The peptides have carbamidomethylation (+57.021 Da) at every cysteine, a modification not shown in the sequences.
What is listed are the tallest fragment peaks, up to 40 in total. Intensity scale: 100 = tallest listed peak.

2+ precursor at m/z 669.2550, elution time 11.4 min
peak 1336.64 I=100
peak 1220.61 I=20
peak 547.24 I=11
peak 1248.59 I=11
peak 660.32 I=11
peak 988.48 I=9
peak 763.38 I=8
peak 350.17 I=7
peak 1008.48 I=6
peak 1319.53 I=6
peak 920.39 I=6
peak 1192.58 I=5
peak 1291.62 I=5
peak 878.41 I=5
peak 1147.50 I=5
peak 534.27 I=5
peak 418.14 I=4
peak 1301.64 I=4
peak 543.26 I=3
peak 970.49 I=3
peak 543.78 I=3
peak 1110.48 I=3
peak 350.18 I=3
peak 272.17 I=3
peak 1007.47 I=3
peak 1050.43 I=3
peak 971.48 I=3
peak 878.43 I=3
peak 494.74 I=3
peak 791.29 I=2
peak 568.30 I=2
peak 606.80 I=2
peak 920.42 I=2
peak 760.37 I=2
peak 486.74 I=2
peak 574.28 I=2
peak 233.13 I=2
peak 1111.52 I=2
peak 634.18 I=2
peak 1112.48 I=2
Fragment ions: y2+ +PR at 272.17, y7+ at 920.39, b3+ +CQE at 418.14, b6+ +CNV at 791.29
Peptide candidates:
  CQECNVCDPR (0.90)
Mods: only the fixed ones
Formula: C49H80N18O20S3
Bond coverage: 3 of 9
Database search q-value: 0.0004
Neutral mass: 1336.495 Da
Stretches of unproven order: C1-E3, C4-V6, C7-D8, P9-R10

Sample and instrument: Origin (species): Arabidopsis thaliana. Sample conditions: material: seedlings; time: 10 days; extract: anti-GFP immunoprecipitation. Proteolysis was carried out with trypsin. Acquisition: CID on timsTOF Pro.